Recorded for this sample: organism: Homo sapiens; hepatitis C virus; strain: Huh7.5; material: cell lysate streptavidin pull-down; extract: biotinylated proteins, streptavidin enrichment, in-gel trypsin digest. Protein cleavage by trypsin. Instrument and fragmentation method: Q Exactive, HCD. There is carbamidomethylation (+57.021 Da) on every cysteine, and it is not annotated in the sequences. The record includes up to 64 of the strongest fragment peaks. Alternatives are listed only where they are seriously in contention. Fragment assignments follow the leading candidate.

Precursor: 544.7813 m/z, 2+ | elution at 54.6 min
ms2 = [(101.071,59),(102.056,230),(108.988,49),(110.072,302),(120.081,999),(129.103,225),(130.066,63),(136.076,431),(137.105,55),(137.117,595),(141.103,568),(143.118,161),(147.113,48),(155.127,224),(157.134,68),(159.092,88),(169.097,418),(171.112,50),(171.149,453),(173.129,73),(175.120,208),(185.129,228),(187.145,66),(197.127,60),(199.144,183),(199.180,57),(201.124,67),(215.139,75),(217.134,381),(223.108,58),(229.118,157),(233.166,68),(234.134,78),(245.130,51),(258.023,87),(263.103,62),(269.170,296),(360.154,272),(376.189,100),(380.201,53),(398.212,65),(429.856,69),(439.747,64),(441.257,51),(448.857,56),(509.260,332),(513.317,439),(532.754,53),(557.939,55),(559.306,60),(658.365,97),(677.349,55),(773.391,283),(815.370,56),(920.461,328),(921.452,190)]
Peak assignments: 155.13 -> y1 +K[Label:13C(6)15N(2)], 269.17 -> y2 +N, 398.21 -> y3 +E, 658.37 -> y5 +LF, 773.39 -> y6 +D, 920.46 -> y7 +F, 509.26 -> y8^2 +P, 169.10 -> b2 +AP, 137.12 -> y1-H2O, 380.20 -> y3-H2O, 141.10 -> a2, 360.15 -> int. PFD, 376.19 -> int. FDL, 102.06 -> E immonium, 120.08 -> F immonium
Rank 1: APFDLFENK[Label:13C(6)15N(2)]
Match confidence: 99%
Mods: a heavy SILAC label on K9
Molecular formula: C45[13C]6H73N9[15N]2O15
Backbone bonds with an ion: 7 of 8
Neutral mass: 1087.548 Da
Order taken from the database: L5-F6